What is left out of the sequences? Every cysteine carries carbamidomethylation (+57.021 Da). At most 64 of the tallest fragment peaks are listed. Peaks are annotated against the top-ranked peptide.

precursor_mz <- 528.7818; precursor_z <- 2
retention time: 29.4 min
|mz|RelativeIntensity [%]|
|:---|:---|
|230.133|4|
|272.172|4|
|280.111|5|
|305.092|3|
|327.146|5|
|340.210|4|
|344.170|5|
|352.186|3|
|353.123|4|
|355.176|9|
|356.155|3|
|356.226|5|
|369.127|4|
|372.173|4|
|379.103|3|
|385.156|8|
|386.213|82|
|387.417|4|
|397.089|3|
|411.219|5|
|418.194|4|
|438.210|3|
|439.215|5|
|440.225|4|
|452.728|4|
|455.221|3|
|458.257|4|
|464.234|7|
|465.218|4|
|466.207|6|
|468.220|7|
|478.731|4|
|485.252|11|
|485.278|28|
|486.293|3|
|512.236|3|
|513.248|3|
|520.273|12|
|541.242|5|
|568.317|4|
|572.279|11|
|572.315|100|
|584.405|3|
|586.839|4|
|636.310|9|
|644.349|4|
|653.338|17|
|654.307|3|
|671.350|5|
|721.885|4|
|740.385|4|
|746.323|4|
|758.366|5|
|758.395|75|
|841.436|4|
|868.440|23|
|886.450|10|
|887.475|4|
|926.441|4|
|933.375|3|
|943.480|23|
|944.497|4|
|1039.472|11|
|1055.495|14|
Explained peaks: {"386.21": "y4", "468.22": "b4-NH3", "485.25": "b4", "485.28": "y5", "520.27": "p-NH3++", "572.28": "b5", "572.32": "y6", "653.34": "b6-H2O", "671.35": "b6", "740.39": "y7-H2O", "758.40": "y7", "868.44": "y8-H2O", "886.45": "y8", "926.44": "y9-NH3", "943.48": "y9"}
Interpretation: LGQWSVPGGR
P(correct): 99%
Alternative assignments: nothing close
Modifications: none | Monoisotopic mass: 1055.5512 Da | Explained intensity: 65% | Cleavages seen: 6 of 9 | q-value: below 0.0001 | Protein: ADP-ribose pyrophosphatase, nudix family (CCNA_03493, A0A0H3CCE5) | Protein positions: 29-38 | Organism: Caulobacter vibrioides | Observed mass: 1055.549 Da

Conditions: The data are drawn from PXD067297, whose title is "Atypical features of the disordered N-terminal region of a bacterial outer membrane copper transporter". The analysed material came from Caulobacter vibrioides NA1000. Sample details: strain: NA1000; medium: PYE. The proteins were cleaved with trypsin. Data were collected on timsTOF Pro.